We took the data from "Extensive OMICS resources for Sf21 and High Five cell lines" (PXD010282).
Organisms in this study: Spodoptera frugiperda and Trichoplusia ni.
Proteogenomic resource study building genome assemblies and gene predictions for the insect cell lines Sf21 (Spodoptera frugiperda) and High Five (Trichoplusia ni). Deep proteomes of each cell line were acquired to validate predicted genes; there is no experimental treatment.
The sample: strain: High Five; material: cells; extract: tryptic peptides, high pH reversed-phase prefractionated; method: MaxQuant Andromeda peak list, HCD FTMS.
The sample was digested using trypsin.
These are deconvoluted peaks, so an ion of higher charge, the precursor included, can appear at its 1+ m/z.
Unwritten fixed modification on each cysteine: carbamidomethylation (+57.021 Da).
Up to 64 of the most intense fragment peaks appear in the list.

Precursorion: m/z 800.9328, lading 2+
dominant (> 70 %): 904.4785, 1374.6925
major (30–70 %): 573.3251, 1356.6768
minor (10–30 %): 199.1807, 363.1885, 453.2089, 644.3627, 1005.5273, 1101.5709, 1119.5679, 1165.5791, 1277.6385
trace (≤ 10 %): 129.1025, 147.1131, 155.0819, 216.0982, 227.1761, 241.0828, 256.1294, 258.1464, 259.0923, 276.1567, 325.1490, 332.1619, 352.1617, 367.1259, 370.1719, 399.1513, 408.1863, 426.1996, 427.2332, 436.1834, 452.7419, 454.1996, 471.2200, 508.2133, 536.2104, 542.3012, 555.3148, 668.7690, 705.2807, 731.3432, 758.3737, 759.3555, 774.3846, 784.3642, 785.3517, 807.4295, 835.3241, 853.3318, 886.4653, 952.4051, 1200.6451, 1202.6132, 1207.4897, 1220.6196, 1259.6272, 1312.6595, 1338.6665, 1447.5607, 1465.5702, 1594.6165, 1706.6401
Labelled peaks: {"147.1131": "y1 +K", "276.1567": "y2 +E", "363.1885": "y3 +S", "573.3251": "y5 +PL", "644.3627": "y6 +A", "807.4295": "y7 +Y", "904.4785": "y8 +P", "452.7419": "y8++", "1005.5273": "y9 +T", "1119.5679": "y10 +N", "1220.6196": "y11 +T", "1277.6385": "y12 +G", "1374.6925": "y13 +P", "227.1761": "b2 +LI", "129.1025": "y1-H2O", "258.1464": "y2-H2O", "555.3148": "y5-H2O", "886.4653": "y8-H2O", "1202.6132": "y11-H2O", "1259.6272": "y12-H2O", "1356.6768": "y13-H2O", "199.1807": "a2", "155.0819": "internal PG", "216.0982": "internal TN", "256.1294": "internal PGT", "332.1619": "internal PYA", "370.1719": "internal PGTN", "471.2200": "internal PGTNT", "542.3012": "internal PYAPL"}
Top candidate: LIPGTNTPYAPLSEK [99%]
Mods: none
Chemical formula: C73H117N17O23
Calculated monoisotopic mass: 1599.8508 Da
Bond coverage: 12 of 14
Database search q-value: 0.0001
From protein: Uncharacterized protein LOC113497545 (LOC113497545, A0A7E5VXD0)
Location: 59-73
Order taken from the database: P11-L12